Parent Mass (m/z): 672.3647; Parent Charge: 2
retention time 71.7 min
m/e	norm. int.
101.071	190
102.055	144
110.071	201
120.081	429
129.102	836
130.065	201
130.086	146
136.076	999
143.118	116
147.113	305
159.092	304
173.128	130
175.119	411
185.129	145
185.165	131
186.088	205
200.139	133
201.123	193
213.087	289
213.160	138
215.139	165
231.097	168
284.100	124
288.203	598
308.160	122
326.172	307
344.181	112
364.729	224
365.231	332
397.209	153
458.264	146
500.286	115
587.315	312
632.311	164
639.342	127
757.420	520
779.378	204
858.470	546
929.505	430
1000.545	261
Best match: ETLAATGISPDIR, probability 0.99
Theoretical neutral mass: 1342.7092 Da; Bond coverage: 8 of 12; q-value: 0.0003; Measured neutral mass: 1342.715 Da; Order not fixed by the main ion series: E1-T2, T6-I8, P10-D11
Fragment annotation: a1 at 102.06; IS-CO internal at 173.13; y1 at 175.12; LA internal at 185.13; IS internal at 201.12; b2-H2O at 213.09; TL internal at 215.14; b2 at 231.10; y2 at 288.20; b3-H2O at 326.17; b3 at 344.18; b4-H2O at 397.21; y4 at 500.29; y5 at 587.32; b8 at 757.42; y8 at 858.47; y9 at 929.51; y10 at 1000.55

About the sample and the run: The peptides result from digestion with trypsin.